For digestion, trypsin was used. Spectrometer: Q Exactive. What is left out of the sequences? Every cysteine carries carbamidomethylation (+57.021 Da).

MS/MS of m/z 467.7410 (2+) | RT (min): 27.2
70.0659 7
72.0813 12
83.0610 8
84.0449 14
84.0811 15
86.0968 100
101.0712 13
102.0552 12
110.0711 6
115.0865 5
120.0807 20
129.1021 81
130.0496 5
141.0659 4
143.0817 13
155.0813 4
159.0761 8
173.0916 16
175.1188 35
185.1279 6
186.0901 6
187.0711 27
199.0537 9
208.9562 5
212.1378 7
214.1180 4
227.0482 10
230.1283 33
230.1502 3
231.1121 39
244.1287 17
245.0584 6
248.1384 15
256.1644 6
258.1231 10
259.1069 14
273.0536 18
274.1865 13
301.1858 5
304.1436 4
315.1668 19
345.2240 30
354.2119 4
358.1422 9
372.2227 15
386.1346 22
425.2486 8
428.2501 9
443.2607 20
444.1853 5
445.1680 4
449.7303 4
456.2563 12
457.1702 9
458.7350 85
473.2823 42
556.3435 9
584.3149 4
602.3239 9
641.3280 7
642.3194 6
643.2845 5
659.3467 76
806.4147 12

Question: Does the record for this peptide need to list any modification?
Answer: No, nothing to report.

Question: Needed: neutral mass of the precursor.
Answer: Applying (m/z − 1.00728) × 2 yields 933.467 Da.

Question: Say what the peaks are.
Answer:
175.1188: y1
274.1865: y2
345.2240: y3
473.2823: y4
602.3239: y5
659.3467: y6
806.4147: y7
456.2563: y4-NH3
584.3149: y5-H2O
642.3194: y6-NH3
258.1231: b2-H2O
259.1069: b2-NH3
444.1853: b4-H2O
445.1680: b4-NH3
643.2845: b6-H2O
101.0712: a1
248.1384: a2
458.7350: parent-H2O(2+)
159.0761: GE-CO internal
187.0711: GE internal
72.0813: imm V
84.0449: imm E-H2O
102.0552: imm E
120.0807: imm F

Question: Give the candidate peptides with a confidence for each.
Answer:
1. QFGEQAVR (0.99)

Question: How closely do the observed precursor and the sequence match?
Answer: The computed m/z is 467.7407; the error is therefore +0.7 ppm.